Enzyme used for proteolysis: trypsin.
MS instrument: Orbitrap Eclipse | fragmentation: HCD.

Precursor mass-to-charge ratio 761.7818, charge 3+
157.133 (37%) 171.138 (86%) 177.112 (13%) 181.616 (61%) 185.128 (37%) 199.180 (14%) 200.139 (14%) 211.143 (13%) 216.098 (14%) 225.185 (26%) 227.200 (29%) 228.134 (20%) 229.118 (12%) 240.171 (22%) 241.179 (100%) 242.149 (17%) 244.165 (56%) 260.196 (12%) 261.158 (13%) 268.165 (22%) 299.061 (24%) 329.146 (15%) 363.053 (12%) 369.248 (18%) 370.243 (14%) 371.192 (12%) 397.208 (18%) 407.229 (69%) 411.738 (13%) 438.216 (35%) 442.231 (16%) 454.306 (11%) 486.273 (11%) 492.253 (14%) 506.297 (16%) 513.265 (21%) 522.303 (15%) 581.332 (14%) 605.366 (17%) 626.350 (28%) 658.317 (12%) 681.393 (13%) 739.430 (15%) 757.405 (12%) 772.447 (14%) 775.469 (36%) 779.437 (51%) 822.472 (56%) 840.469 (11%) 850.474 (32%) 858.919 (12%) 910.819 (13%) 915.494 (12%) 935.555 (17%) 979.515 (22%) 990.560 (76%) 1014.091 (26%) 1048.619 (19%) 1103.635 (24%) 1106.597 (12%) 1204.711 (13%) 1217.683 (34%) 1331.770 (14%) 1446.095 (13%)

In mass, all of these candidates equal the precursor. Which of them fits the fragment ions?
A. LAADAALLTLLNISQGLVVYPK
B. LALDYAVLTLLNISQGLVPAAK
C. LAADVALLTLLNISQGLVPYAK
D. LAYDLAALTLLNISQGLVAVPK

A, that is, LAADAALLTLLNISQGLVVYPK.

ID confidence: near certain, 99%
Fragment assignments: a2 (157.133) | b2 (185.128) | y2 (244.165) | internal AADA (329.146) | internal AALL (369.248) | b4 (371.192) | y3 (407.229) | b5 (442.231) | y4 (506.297) | b6 (513.265) | y5 (605.366) | b7 (626.350) | b8 (739.430) | y7 (775.469) | b9-H2O (822.472) | b10-H2O (935.555) | y9 (990.560) | y10 (1103.635) | y11 (1217.683)